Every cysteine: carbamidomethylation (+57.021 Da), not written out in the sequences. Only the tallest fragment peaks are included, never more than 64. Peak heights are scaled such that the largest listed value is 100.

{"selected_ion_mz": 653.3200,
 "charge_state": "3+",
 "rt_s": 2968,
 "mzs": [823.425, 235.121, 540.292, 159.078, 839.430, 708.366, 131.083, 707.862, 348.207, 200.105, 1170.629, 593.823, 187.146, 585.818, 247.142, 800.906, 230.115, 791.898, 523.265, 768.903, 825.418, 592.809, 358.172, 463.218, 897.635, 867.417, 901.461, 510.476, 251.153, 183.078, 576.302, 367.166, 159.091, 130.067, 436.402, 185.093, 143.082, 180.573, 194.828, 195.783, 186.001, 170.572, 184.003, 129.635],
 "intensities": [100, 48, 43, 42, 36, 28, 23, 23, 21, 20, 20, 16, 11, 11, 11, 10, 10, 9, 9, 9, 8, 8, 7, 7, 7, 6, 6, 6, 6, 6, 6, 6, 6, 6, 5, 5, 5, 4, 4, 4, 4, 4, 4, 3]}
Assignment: SAAQWPM[Oxidation]PHIPWPGPNR
Reliability: 90%
Also possible: nothing close
Modifications: oxidation on M7
Mass error: -1.8 ppm
Residues whose order the peaks leave open: S1-A2, P6-M7, P8-I10, P11-W12, P13-R17
Assignments:
m/z 540.292: y5
m/z 823.425: y7
m/z 1170.629: y10
m/z 585.818: y10²⁺
m/z 707.862: y12²⁺
m/z 800.906: y13²⁺
m/z 159.078: b2
m/z 230.115: b3
m/z 358.172: b4
m/z 523.265: y5-NH3
m/z 768.903: y13-CH4SO²⁺
m/z 131.083: a2
m/z 143.082: internal AA
m/z 200.105: internal AQ
m/z 235.121: internal PH
m/z 251.153: internal HI
m/z 348.207: internal PHI
m/z 159.091: imm. W
m/z 708.366: y12²⁺ M+1

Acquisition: This one is from Homo sapiens. Proteins were cut into peptides with trypsin. Dissociation method: HCD.